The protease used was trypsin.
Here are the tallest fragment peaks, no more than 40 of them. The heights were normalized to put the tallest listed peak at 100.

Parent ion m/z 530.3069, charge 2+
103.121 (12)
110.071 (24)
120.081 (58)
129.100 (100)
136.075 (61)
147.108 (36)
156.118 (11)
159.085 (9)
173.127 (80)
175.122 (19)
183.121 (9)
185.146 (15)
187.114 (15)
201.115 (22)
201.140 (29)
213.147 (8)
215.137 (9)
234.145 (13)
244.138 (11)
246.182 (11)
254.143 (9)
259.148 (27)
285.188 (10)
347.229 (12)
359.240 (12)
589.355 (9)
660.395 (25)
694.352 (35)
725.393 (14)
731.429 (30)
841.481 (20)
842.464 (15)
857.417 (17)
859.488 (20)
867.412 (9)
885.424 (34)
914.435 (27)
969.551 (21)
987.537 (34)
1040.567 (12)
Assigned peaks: 234.15 (y_2) | 347.23 (y_3) | 589.36 (y_5) | 660.40 (y_6) | 731.43 (y_7) | 859.49 (y_8) | 841.48 (y_8-H2O) | 842.46 (y_8-NH3) | 173.13 (a_2)
Suggested sequence: SLQAAEILSK [99%]
Modifications: none
Elemental formula: C46H82N12O16
Calculated monoisotopic mass: 1058.5972 Da
Error: +2.0 ppm
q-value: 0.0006
Precursor neutral mass: 1058.599 Da
Peptide ends: one end was not made by the enzyme
Order not fixed by the main ion series: S1-L2, E6-I7, S9-K10